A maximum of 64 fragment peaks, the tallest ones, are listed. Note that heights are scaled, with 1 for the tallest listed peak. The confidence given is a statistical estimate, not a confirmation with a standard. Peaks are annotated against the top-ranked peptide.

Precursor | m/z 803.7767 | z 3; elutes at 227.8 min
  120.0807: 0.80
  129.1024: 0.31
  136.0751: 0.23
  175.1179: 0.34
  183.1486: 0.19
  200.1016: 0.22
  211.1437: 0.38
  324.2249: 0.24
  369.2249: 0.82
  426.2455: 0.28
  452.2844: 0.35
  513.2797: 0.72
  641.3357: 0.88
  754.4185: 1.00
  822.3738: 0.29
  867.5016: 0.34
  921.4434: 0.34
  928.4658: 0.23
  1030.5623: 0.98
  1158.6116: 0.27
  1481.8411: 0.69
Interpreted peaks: 175.1179 is y1 +R | 369.2249 is y3 +PP | 426.2455 is y4 +G | 513.2797 is y5 +S | 641.3357 is y6 +Q | 754.4185 is y7 +I | 867.5016 is y8 +L | 1030.5623 is y9 +Y | 1158.6116 is y10 +Q | 1481.8411 is y13 +PLL | 200.1016 is b2 +AQ | 928.4658 is b10 | 183.1486 is IP-CO internal | 211.1437 is IP internal | 324.2249 is IPL internal | 452.2844 is PLLQ internal | 136.0751 is immonium Y
Peptide call: AQSVAASEAIPLLQYLIQSGPPR
Confidence: 99%
Alternative assignments: none close
Molecular formula: C108H177N29O33 | Error: +0.8 ppm | Share of listed intensity explained: 82% | Cleavages seen: 11 of 22 | Observed mass: 2408.308 Da

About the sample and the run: Enzyme used for proteolysis: trypsin. What were the spectra measured on? Q Exactive.